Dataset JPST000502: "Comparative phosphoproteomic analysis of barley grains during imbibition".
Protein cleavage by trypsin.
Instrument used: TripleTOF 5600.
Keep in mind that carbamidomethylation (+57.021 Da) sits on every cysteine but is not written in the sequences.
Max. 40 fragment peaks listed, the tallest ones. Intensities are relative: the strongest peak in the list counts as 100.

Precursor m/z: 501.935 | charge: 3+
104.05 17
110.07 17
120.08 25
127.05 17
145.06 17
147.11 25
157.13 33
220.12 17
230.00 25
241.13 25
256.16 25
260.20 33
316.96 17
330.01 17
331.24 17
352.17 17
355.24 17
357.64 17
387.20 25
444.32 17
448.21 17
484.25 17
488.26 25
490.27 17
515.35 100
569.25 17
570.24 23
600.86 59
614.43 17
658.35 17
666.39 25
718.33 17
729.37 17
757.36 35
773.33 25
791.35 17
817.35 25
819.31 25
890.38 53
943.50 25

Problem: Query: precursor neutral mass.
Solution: A neutral mass of 1502.783 Da follows from (m/z − 1.00728) × 3.

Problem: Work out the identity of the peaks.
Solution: 147.11 = y1 | 260.20 = y2 | 331.24 = y3 | 444.32 = y4 | 515.35 = y5 | 614.43 = y6 | 600.86 = y11++ | 890.38 = b8 | 145.06 = a2

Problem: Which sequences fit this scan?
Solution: DGMTREEAVALALK, almost certain, 99%